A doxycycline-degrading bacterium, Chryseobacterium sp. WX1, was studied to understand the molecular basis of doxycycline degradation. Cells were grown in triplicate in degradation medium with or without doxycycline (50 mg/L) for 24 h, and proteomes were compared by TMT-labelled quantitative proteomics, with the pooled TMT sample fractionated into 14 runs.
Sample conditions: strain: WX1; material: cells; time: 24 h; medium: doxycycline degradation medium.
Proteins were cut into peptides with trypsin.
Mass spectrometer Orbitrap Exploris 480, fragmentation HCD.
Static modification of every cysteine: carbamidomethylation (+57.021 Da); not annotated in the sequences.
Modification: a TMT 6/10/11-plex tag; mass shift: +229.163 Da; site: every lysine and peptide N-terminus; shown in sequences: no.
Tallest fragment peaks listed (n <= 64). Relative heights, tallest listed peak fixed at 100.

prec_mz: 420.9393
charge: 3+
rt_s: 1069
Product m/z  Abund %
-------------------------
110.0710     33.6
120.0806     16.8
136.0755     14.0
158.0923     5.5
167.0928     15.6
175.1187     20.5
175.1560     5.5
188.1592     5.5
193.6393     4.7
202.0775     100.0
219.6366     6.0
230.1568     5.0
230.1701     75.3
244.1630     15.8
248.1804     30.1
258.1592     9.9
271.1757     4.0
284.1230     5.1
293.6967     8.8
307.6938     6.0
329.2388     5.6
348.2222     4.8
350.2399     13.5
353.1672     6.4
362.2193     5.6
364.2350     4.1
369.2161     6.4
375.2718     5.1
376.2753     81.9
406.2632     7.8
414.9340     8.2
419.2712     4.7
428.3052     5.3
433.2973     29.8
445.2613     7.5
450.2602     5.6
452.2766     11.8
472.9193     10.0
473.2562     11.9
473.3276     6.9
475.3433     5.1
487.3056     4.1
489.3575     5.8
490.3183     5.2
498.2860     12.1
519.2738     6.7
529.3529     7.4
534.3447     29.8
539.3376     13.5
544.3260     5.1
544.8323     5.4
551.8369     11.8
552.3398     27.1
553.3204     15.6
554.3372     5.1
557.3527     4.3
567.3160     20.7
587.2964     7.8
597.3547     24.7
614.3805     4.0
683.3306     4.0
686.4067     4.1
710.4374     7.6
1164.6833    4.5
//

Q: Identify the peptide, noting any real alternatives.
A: REVLTGK - firm

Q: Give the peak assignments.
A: b1++ at 193.6393, intact tag at 230.1701, b2++ at 258.1592, b3++ at 307.6938, b4++ at 364.2350, y1 at 376.2753, p-H2O+++ at 414.9340, y2 at 433.2973, b2-NH3 at 498.2860, y3 at 534.3447, b3-NH3 at 597.3547, b3 at 614.3805, b4-NH3 at 710.4374